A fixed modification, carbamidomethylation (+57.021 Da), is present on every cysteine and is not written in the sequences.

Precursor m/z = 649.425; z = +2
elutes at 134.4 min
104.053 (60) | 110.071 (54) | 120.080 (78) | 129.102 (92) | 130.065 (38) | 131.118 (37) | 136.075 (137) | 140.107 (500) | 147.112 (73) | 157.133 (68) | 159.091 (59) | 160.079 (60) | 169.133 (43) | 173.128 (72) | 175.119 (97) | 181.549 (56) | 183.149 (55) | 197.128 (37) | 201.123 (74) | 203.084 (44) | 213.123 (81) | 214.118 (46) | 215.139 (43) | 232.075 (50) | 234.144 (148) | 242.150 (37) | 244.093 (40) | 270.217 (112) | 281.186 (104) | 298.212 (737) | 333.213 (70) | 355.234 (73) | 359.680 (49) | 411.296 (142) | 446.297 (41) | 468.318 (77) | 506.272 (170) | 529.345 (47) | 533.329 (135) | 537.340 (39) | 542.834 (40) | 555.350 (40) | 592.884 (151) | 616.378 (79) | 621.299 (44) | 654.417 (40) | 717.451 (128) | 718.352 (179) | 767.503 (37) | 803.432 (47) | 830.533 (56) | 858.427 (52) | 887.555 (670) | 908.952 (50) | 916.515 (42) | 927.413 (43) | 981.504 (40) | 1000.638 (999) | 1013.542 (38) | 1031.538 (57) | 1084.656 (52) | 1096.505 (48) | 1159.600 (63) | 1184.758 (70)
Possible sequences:
#1 IK[Propionyl]LGLK[Propionyl]SLVSK: tentative, 45%
#2 IK[Propionyl]LGIK[Propionyl]SLVSK: tentative, 45%
Ion assignments (top candidate):
* 129.102 = y(1)-H2O
* 147.112 = y(1)
* 173.128 = internal-SL-CO
* 201.123 = internal-SL
* 234.144 = y(2)
* 270.217 = a(2)
* 281.186 = b(2)-NH3
* 298.212 = b(2)
* 333.213 = y(3)
* 355.234 = internal-K[Propionyl]LG
* 411.296 = b(3)
* 446.297 = y(4)
* 468.318 = b(4)
* 533.329 = y(5)
* 592.884 = y(10)^2
* 717.451 = y(6)
* 830.533 = y(7)
* 887.555 = y(8)
* 1000.638 = y(9)
* 1184.758 = y(10)

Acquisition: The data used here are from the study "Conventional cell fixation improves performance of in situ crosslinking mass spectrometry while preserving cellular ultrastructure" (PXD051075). Species listed for the study: Escherichia coli and Homo sapiens. Experimental condition: strain: A549; material: cells; treatment: 4% formaldehyde fixation; dose: 1 mM labeling reagent; time: 30 min labeling; medium: Ham's F-12K with 10% FBS. Proteolytic enzyme: trypsin. Instrument: Orbitrap Eclipse (fragmentation by HCD).